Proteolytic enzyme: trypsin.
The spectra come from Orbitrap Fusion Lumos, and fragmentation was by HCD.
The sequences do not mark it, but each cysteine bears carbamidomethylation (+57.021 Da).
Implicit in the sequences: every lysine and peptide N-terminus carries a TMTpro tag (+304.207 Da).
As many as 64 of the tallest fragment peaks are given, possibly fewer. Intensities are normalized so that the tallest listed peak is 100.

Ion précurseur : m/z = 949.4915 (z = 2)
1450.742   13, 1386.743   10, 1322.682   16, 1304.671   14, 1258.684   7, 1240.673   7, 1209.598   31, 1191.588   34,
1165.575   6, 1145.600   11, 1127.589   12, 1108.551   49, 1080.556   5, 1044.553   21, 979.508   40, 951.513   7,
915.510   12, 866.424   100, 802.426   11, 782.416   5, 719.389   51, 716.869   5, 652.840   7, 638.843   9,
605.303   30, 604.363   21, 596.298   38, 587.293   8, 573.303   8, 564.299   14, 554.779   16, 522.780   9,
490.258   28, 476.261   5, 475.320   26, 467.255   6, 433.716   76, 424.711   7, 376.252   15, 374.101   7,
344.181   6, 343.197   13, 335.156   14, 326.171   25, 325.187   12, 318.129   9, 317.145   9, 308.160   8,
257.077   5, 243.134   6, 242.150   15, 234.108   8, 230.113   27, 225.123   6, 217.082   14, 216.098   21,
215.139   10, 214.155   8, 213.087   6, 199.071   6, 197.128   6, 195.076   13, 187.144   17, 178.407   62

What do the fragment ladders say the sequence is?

From precursor m/z 949.4915 and charge 2+, the neutral mass comes to 1896.968 Da.

b series (read from the N-terminus; start 1.007, a proton):
b1 376.252: +375.245 = A with the terminal +304.21
b2 475.320: +99.068 = V
b3 604.363: +129.043 = E
b4 719.389: +115.026 = D
b5 866.424: +147.035 = M(+15.99)
b6 979.508: +113.084 = L/I
b7 1108.551: +129.043 = E
b8 1209.598: +101.047 = T
b9 1322.682: +113.084 = L/I
b10 1450.742: +128.060 = Q
End of the b ladder to MH+ - H2O: 429.22 = a gap of unknown composition

Together the steps give AVEDM(ox)LETLQ[gap 429.22], with each open stretch written as its mass. L stands for leucine or isoleucine, which have the same mass.

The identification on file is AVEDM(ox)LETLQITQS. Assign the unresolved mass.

ITQS weighs 429.222, for the gap of 429.22.
The peptide's calculated mass is 1896.967 Da.

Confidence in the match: almost certain, 99%
Annotation: y2 at 234.108 | y3 at 335.156 | b1 at 376.252 | b2 at 475.320 | b3 at 604.363 | b4 at 719.389 | b5 at 866.424 | b6 at 979.508 | b7 at 1108.551 | b8 at 1209.598 | b9 at 1322.682 | b10 at 1450.742 | y2-18 at 216.098 | y2-17 at 217.082 | y3-18 at 317.145 | y3-17 at 318.129 | b5-64 at 802.426 | b6-64 at 915.510 | b7-64 at 1044.553 | b8-64 at 1145.600 | b8-18 at 1191.588 | b9-64 at 1258.684 | b9-18 at 1304.671 | b10-64 at 1386.743 | a6 at 951.513 | a7 at 1080.556 | internal TL-28 at 187.144 | internal TL-18 at 197.128 | internal LQ-28 at 214.155 | internal TL at 215.139 | internal LE-18 at 225.123 | internal TQ at 230.113 | internal LQ at 242.150 | internal LE at 243.134 | internal TLQ-18 at 325.187 | internal LET-18 at 326.171 | internal TLQ at 343.197 | internal LET at 344.181